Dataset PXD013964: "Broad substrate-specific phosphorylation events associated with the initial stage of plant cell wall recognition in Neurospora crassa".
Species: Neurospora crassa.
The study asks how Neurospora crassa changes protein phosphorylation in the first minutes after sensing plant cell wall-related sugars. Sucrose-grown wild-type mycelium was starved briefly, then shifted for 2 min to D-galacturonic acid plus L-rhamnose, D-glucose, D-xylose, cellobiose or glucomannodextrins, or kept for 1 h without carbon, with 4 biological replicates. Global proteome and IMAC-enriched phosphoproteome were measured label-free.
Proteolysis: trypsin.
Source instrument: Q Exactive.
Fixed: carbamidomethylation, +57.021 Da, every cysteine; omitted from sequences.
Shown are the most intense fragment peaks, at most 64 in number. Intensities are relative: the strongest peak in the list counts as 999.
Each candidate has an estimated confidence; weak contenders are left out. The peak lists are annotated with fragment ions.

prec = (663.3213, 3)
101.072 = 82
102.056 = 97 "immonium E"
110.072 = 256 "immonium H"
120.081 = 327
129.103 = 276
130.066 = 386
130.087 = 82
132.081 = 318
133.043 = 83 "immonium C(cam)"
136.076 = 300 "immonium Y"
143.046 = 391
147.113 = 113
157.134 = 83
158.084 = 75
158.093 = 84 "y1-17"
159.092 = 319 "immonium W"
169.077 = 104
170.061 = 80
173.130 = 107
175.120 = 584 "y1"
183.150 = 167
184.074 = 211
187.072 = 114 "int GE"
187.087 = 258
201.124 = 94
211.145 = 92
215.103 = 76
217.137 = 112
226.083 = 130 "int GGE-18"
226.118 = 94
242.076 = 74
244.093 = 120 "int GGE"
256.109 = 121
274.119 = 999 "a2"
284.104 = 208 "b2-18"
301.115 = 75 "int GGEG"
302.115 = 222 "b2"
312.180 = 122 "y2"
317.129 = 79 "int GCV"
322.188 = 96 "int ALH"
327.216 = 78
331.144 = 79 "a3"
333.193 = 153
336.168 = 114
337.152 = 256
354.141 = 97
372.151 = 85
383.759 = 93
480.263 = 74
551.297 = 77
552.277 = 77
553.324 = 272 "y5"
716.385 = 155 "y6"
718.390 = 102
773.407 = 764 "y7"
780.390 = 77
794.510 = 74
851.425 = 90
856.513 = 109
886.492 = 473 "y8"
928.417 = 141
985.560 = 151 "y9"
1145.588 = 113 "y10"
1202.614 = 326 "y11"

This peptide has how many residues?
Its length is 19 residues.

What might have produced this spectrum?
* DWGGEGALGCVLGYGALHR, 98%

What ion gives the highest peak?
The peak at m/z 274.119 is assigned to a2, which represents the first 2 residues (DW), charge 1+, minus CO.

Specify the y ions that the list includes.
y1, y2, y5, y6, y7, y8, y9, y10 and y11.

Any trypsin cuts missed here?
The peptide contains none.